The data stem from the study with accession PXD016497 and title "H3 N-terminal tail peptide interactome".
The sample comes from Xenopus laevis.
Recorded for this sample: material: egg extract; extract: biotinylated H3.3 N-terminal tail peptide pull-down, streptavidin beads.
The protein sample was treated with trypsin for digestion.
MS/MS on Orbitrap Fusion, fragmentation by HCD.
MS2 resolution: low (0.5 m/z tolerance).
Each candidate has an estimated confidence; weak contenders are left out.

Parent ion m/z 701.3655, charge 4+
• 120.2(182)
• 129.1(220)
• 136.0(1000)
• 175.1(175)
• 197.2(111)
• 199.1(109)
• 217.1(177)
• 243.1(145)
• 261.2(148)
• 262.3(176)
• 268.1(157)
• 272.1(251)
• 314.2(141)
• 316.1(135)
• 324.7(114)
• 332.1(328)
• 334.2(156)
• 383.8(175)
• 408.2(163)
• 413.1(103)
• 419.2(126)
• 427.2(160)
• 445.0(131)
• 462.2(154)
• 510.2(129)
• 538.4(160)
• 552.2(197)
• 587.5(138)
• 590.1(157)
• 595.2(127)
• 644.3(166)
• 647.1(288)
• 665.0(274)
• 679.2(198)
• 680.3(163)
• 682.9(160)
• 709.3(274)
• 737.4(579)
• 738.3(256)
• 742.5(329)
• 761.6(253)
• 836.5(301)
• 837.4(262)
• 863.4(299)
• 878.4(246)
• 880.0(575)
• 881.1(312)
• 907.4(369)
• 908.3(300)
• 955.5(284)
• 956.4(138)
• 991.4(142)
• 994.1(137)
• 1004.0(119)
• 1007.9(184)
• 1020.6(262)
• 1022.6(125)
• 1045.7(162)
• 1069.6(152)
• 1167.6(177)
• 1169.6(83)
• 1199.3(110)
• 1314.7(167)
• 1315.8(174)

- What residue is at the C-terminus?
  R, arginine.

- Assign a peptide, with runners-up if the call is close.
  AHQNTLESYPSFLFFLAVGGLTHPR (99%)

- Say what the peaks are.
  175.1 = y1, 272.1 = y2, 510.2 = y4, 737.4 = y7, 836.5 = y8, 907.4 = y9, 1020.6 = y10, 1167.6 = y11, 880.0 = y16++, 1069.6 = y19++, 552.2 = b5, 863.4 = b8-H2O, 1314.7 = y12 or b24++, 136.0 = Imm-Y, 738.3 = y7 iso1

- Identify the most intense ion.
  The signal at m/z 136.0 is annotated Imm-Y: the immonium ion of tyrosine.

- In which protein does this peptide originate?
  Glutathione S-transferase 3, mitochondrial (mgst3.L, Q5PQ49), residues 60 to 84.